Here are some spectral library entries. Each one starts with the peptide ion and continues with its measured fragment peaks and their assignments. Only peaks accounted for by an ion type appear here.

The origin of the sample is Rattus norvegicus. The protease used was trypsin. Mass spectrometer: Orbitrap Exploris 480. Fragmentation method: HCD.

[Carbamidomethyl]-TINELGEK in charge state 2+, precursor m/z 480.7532
129.102	22 [y1-18]
130.086	20 [y1-17]
131.081	155 [a1]
147.113	30 [y1]
216.097	11 [internal NE-28]
226.082	14 [internal NE-18]
244.094	82 [internal NE]
244.165	439 [a2]
254.149	14 [b2-18]
258.145	32 [y2-18]
272.161	32 [b2]
276.157	32 [y2]
300.156	15 [internal ELG]
333.177	211 [y3]
339.166	12 [internal INE-18]
357.178	69 [internal INE]
414.200	30 [internal NELG]
446.261	205 [y4]
557.292	32 [y5-18]
575.303	103 [y5]
671.337	26 [y6-18]
672.320	147 [y6-17]
689.345	999 [y6]
802.430	282 [y7]
Confidence: highly likely

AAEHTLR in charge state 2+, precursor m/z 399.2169
110.071	476 [H immonium]
115.087	225 [a2]
175.120	476 [y1]
263.658	404 [y4^2+]
267.110	194 [internal EH]
288.202	259 [y2]
319.173	259 [y5-18^2+]
328.180	201 [y5^2+]
363.699	363 [y6^2+]
389.251	846 [y3]
526.310	999 [y4]
637.340	165 [y5-18]
655.350	857 [y5]
726.389	378 [y6]
Confidence: almost certain

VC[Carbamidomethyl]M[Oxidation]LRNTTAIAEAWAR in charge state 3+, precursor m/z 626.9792
159.092	36 [W immonium]
175.119	70 [y1]
246.155	62 [y2]
432.235	142 [y3]
437.204	41 [b7-18^2+]
487.728	44 [b8-18^2+]
503.272	408 [y4]
632.316	486 [y5]
703.354	999 [y6]
816.434	456 [y7]
887.474	502 [y8]
988.530	134 [y9]
Confidence: almost certain

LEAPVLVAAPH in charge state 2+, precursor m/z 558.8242
110.071	158 [H immonium]
156.076	191 [y1]
169.097	116 [internal AP]
169.133	362 [internal PV-28]
197.129	330 [internal PV]
215.139	482 [a2]
235.120	162 [y2-18]
243.134	999 [b2]
253.129	940 [y2]
268.167	167 [internal APV]
310.212	227 [internal PVL]
314.174	163 [b3]
324.168	197 [y3]
381.246	155 [internal APVL]
395.208	370 [y4]
402.242	324 [y8^2+]
409.280	96 [internal PVLV]
480.319	312 [internal PVLVA]
494.269	575 [y5]
551.352	286 [internal PVLVAA]
607.352	872 [y6]
706.424	223 [y7]
803.474	477 [y8]
874.521	213 [y9]
Confidence: almost certain

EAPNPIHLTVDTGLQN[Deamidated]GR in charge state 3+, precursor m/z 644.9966
110.071	178 [H immonium]
173.092	470 [a2]
183.076	151 [b2-18]
184.108	185 [internal PN-28]
201.086	149 [b2]
212.103	787 [internal PN]
223.156	88 [internal IH-28]
232.140	986 [y2]
251.151	208 [internal IH]
330.138	83 [y3-17]
347.168	669 [y3]
394.171	91 [b4-18]
422.240	149 [internal PNPI]
457.214	95 [y4-18]
458.197	314 [y4-17]
461.285	170 [internal PIHL]
475.226	903 [y4]
559.299	429 [internal PNPIH]
562.334	150 [internal PIHLT]
588.307	346 [y5]
647.330	236 [y12-18^2+]
656.333	370 [y12^2+]
672.380	187 [internal PNPIHL]
741.368	108 [b7-18]
746.378	867 [y7]
752.397	138 [y14-18^2+]
761.405	580 [y14^2+]
818.424	158 [y15^2+]
843.389	122 [y8-18]
854.460	168 [b8-18]
861.405	999 [y8]
866.953	193 [y16^2+]
867.454	318 [y16^2+ isotope]
955.495	190 [b9-18]
960.470	554 [y9]
1043.513	135 [y10-18]
1061.519	991 [y10]
1156.588	86 [y11-18]
1169.602	108 [b11-18]
1174.604	580 [y11]
1311.657	412 [y12]
1327.654	95 [b13-18]
Confidence: almost certain